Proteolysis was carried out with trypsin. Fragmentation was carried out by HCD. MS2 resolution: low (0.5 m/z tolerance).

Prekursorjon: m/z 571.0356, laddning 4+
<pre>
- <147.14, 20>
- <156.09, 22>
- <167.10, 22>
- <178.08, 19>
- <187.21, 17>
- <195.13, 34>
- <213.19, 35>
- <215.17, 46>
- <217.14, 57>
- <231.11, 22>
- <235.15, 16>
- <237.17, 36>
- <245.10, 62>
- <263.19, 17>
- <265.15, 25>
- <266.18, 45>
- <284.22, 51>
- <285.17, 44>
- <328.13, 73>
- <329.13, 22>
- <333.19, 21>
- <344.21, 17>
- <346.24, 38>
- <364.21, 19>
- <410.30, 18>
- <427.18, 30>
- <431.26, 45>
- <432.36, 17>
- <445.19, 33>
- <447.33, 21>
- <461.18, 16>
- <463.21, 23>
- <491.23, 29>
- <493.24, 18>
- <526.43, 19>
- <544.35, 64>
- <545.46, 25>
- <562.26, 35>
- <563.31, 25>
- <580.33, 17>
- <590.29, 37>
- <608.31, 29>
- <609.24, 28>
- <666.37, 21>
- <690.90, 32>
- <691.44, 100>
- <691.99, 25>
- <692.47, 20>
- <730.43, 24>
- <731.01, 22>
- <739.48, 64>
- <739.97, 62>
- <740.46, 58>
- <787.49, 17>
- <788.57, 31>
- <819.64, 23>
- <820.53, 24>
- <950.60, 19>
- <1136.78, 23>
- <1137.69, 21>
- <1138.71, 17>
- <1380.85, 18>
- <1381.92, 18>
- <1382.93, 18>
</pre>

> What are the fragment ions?
| m/z | ion |
|---|---|
| 147.14 | y1 |
| 284.22 | y2 |
| 431.26 | y3 |
| 544.35 | y4 |
| 691.44 | y5 |
| 346.24 | y5^2 |
| 819.64 | y6 |
| 410.30 | y6^2 |
| 1380.85 | y11 |
| 690.90 | y11^2 |
| 461.18 | y11^3 |
| 739.48 | y12^2 |
| 215.17 | b2 |
| 344.21 | b3 |
| 445.19 | b4 |
| 608.31 | b5 |
| 266.18 | y2-H2O |
| 730.43 | y12-H2O^2 |
| 427.18 | b4-H2O |
| 590.29 | b5-H2O |
| 187.21 | a2 |
| 580.33 | a5 |
| 432.36 | y3 isotope |
| 545.46 | y4 isotope |
| 1381.92 | y11 isotope |

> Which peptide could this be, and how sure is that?
VDETYVPPPFSDDKFIFHK
Estimated confidence: 99%